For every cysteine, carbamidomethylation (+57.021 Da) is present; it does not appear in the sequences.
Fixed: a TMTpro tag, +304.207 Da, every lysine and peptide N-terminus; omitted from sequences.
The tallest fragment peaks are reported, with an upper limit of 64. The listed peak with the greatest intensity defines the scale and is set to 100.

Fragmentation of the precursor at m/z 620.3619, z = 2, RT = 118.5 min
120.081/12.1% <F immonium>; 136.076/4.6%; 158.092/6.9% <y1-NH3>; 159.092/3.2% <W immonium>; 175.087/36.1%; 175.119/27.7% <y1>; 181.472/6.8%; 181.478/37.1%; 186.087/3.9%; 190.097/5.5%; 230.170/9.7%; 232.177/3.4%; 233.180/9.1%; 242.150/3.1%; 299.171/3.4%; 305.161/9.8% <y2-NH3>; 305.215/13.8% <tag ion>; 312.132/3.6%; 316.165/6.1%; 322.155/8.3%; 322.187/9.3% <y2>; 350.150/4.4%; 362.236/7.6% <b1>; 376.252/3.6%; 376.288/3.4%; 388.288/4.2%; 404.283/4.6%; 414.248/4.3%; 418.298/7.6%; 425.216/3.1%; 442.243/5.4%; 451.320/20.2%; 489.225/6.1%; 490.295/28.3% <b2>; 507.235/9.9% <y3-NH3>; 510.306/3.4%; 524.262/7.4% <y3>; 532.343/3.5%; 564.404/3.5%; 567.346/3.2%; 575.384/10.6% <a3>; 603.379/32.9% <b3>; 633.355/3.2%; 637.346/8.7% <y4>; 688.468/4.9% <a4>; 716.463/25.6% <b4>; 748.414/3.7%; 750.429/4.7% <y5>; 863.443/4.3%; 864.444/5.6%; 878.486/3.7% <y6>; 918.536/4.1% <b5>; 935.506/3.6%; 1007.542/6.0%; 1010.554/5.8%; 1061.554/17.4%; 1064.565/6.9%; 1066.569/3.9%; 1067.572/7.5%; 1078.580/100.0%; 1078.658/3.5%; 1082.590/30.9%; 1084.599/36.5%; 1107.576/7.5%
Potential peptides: {"GQILW[+15.9949]FR": 0.90}
Modifications: oxidation on W5
Molecular formula: C53[13C]7H91N13[15N]2O13
Monoisotopic mass: 1238.7096 Da
Error: -0.3 ppm
Cleavages seen: 6 of 6
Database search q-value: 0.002
Observed mass: 1238.709 Da

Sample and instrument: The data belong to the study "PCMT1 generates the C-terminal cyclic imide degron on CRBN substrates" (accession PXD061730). Organisms in this study: Homo sapiens and Mus musculus. Experimental condition: run type: fraction series; material: hippocampus; tmt channels: wild type and Crbn knockout mice (4 each); fraction: 14. The protease here was trypsin. Recorded with HCD fragmentation (instrument: Orbitrap Eclipse).